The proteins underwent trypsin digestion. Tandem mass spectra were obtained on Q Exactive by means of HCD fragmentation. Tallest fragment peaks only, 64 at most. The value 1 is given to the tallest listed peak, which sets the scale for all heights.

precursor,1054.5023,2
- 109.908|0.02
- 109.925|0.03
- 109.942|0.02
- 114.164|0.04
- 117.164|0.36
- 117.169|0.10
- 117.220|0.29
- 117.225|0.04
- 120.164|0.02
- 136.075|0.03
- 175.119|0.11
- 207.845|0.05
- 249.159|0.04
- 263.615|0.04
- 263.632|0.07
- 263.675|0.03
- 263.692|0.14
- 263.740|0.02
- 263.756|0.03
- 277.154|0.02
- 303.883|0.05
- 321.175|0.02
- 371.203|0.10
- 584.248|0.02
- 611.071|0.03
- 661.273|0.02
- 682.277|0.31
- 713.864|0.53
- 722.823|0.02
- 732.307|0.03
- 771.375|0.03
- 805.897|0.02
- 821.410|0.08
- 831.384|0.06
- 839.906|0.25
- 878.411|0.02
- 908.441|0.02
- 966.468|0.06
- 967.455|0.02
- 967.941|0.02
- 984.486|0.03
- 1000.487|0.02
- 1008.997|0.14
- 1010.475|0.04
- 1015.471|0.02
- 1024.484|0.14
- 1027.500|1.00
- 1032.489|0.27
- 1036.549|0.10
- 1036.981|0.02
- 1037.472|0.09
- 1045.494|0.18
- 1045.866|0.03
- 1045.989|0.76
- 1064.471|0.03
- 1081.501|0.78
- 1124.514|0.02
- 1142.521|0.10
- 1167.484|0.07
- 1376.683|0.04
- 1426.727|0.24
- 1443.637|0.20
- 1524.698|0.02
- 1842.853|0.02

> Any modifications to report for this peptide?
Yes, it bears carbamidomethylation on C16.

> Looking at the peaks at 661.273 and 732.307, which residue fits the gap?
A difference of 71.034 is observed; it matches alanine (A), residue mass 71.037.

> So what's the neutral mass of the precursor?
The value is 2106.990 Da, the product of (m/z − 1.00728) and 2.

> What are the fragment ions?
175.119 y1 +R | 661.273 y4 +YYC[Carbamidomethyl] | 732.307 y5 +A | 831.384 y6 +V | 1027.500 y8 +PV | 1142.521 y9 +D | 1426.727 y11 +KR | 713.864 y11 2+ | 771.375 y12 2+ +D | 839.906 y13 2+ +H | 682.277 b6 | 966.468 b8 +KR | 1081.501 b9 +D | 1376.683 b12 +PVV | 805.897 b14 2+ +AY | 967.455 b16 2+ +YC[Carbamidomethyl] | 1010.475 y8-NH3 | 1124.514 y9-H2O | 1524.698 y12-NH3 | 1064.471 b9-NH3 | 878.411 b15-H2O 2+ | 1045.494 p-H2O 2+ | 1045.989 p-NH3 2+ | 136.075 imm Y

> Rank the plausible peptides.
1) TAQEHDKRDPVVAYYC[Carbamidomethyl]R (prob. 99%)

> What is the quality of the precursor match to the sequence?
With a calculated m/z of 1054.5025, the error comes to -0.2 ppm.

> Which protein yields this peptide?
Vacuolar protein sorting-associated protein VTA1 homolog (VTA1, Q9NP79), residues 23 to 39.